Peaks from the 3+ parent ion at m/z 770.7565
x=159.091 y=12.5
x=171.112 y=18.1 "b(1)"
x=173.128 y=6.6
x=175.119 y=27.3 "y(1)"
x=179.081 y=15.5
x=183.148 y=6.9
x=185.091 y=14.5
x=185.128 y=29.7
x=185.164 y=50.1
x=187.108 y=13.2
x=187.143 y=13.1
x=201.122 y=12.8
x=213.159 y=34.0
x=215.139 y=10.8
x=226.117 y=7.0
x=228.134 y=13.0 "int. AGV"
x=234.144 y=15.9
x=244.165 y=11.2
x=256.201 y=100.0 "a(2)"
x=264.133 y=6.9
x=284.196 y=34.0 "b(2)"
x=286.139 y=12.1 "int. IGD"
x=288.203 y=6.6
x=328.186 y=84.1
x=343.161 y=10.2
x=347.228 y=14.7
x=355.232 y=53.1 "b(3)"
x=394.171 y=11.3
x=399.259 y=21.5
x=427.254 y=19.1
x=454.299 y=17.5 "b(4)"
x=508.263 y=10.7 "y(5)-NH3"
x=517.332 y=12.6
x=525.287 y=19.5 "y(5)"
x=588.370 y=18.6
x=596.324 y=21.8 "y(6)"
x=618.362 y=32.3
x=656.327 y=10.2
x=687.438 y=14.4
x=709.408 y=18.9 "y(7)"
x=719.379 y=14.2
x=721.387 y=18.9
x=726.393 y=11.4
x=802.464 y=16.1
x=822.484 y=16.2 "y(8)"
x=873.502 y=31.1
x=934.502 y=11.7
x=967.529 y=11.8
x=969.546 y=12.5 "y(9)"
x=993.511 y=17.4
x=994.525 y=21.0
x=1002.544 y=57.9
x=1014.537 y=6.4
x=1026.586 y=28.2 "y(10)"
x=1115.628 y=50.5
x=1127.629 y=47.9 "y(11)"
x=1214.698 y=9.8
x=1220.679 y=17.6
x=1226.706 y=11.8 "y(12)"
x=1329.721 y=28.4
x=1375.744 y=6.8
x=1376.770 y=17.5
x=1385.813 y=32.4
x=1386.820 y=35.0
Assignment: (+57.02)-LIAVIGDEDTVTGFLLAGVGHR
Posterior probability: 90%
Modified residues: carbamidomethylation on the N-terminus; Share of listed intensity explained: 33%; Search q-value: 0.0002; Protein's organism: Phaeodactylum tricornutum; Residues the ladder does not order: I5-T10, G18-H21

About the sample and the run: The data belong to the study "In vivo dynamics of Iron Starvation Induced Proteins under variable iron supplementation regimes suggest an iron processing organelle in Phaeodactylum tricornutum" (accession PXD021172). Material from Phaeodactylum tricornutum was analysed. Conditions of this sample: material: cells. Protease: trypsin. MS/MS acquired on Q Exactive Plus.